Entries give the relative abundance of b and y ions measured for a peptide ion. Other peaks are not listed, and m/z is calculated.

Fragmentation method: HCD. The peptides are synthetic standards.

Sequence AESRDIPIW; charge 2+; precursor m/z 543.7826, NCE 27
201.087|2%(b_2+) 205.097|54%(y_1+)
318.181|2%(y_2+) 336.669|3%(b_6++)
385.196|34%(b_7++) 415.234|12%(y_3+)
441.738|5%(b_8++) 444.220|1%(b_4+)
559.247|6%(b_5+) 672.331|39%(b_6+)
769.384|2%(b_7+) 882.468|100%(b_8+)
886.478|4%(y_7+)

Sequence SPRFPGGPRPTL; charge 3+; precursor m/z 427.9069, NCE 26
132.102|21%(y_1+) 171.100|1%(b_3++)
185.092|1%(b_2+) 233.150|2%(y_2+)
244.634|7%(b_4++) 292.182|16%(y_5++)
293.161|5%(b_5++) 320.692|4%(y_6++)
321.672|10%(b_6++) 330.202|5%(y_3+)
341.193|8%(b_3+) 350.182|11%(b_7++)
397.730|9%(y_8++) 471.264|1%(y_9++)
476.759|18%(b_9++) 486.303|5%(y_4+)
488.262|43%(b_4+) 525.286|4%(b_10++)
549.314|19%(y_10++) 575.809|100%(b_11++)
583.356|43%(y_5+) 597.841|41%(y_11++)
640.378|29%(y_6+) 642.336|11%(b_6+)
697.399|38%(y_7+) 699.357|13%(b_7+)
794.452|4%(y_8+)

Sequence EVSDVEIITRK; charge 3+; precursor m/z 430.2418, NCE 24
147.113|2%(y_1+) 229.118|4%(b_2+)
259.176|1%(y_4++) 303.214|1%(y_2+)
315.719|2%(y_5++) 380.240|5%(y_6++)
404.262|4%(y_3+) 429.774|41%(y_7++)
431.177|3%(b_4+) 487.287|16%(y_8++)
517.346|9%(y_4+) 530.803|100%(y_9++)
571.806|1%(b_10++) 580.338|2%(y_10++)
630.430|8%(y_5+) 659.288|1%(b_6+)
759.472|6%(y_6+) 858.541|1%(y_7+)

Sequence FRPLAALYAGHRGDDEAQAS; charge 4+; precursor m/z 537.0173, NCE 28
106.050|16%(y_1+) 177.087|31%(y_2+)
293.179|4%(b_5++) 304.177|6%(b_2+)
328.698|6%(b_6++) 385.240|9%(b_7++)
466.771|9%(b_8++) 502.290|6%(b_9++)
509.272|3%(b_14+++) 514.314|5%(b_4+)
530.801|1%(b_10++) 547.615|32%(b_15+++)
585.351|11%(b_5+) 590.629|73%(b_16+++)
599.330|4%(b_11++) 614.308|98%(b_17+++)
614.631|100%(y_18+++) 656.388|45%(b_6+)
656.994|80%(b_18+++) 666.664|4%(y_19+++)
677.381|3%(b_12++) 680.673|11%(b_19+++)
763.405|5%(b_14++) 769.472|39%(b_7+)
820.918|15%(b_15++) 885.440|33%(b_16++)
920.958|79%(b_17++) 921.442|88%(y_18++)
932.535|8%(b_8+) 984.987|10%(b_18++)
1003.572|2%(b_9+) 1060.594|1%(b_10+)

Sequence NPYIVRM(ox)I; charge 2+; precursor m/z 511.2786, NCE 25
132.102|2%(y_1+) 212.103|19%(b_2+)
267.657|1%(y_4++) 279.137|5%(y_2+)
324.199|1%(y_5++) 372.214|1%(b_6++)
375.166|30%(b_3+) 405.731|11%(y_6++)
435.238|29%(y_3+) 445.731|7%(b_7++)
454.257|100%(y_7++) 488.250|10%(b_4+)
534.307|96%(y_4+) 587.319|3%(b_5+)
647.391|71%(y_5+) 743.420|3%(b_6+)
810.454|43%(y_6+) 890.455|1%(b_7+)
907.507|4%(y_7+)

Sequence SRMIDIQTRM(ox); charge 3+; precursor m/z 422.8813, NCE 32
166.053|19%(y_1+) 212.105|1%(y_3++)
244.140|12%(b_2+) 322.154|3%(y_2+)
358.692|4%(b_6++) 375.181|14%(b_3+)
423.202|31%(y_3+) 488.265|15%(b_4+)
551.261|19%(y_4+) 603.292|100%(b_5+)
664.345|2%(y_5+) 716.376|6%(b_6+)

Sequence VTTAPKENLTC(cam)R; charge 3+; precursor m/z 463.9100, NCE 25
175.119|1%(y_1+) 201.123|18%(b_2+)
218.602|1%(y_3++) 275.144|1%(y_4++)
302.171|1%(b_3+) 335.150|2%(y_2+)
373.208|1%(b_4+) 396.687|1%(y_6++)
436.197|7%(y_3+) 460.735|4%(y_7++)
509.261|83%(y_8++) 528.290|1%(b_10++)
544.779|24%(y_9++) 549.281|2%(y_4+)
595.303|100%(y_10++) 608.306|1%(b_11++)
645.827|53%(y_11++) 663.324|4%(y_5+)
727.398|1%(b_7+) 792.367|7%(y_6+)
841.441|1%(b_8+) 920.462|2%(y_7+)
954.525|1%(b_9+) 1017.515|6%(y_8+)
1088.552|1%(y_9+)